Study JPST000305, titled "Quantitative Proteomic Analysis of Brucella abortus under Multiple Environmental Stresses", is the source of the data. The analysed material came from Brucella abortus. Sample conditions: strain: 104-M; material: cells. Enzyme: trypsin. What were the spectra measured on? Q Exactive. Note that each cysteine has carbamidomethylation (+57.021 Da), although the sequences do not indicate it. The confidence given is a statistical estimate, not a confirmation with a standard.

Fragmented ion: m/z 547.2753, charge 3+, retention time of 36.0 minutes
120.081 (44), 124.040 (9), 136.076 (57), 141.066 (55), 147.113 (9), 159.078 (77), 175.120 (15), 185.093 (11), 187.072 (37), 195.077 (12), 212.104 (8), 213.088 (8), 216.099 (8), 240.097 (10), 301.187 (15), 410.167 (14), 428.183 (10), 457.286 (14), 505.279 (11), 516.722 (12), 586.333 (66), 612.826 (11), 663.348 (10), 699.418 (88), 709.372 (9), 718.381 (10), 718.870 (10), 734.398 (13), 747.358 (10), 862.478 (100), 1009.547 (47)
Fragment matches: 862.478 = y7; 699.418 = y6; 159.078 = a2; 586.333 = y5; 136.076 = imm Y; 1009.547 = y8; 120.081 = imm F; 187.072 = b2; 301.187 = y3; 457.286 = y4; 505.279 = y8 2+; 612.826 = y11 2+; 663.348 = y12 2+; 747.358 = b14 2+; 718.870 = y13-NH3 2+; 147.113 = y1; 216.099 = internal TGG
Leading candidate: GEQTGGTFYIERPGK
Confidence: confident, 99%
Matched intensity: 76%
Protein: Outer membrane lipoprotein carrier protein LolA (BruAb1_1978, Q57AQ2)
Organism: Brucella abortus
Precursor neutral mass: 1638.804 Da
Order taken from the database: G1-E2, G5-T7, P13-G14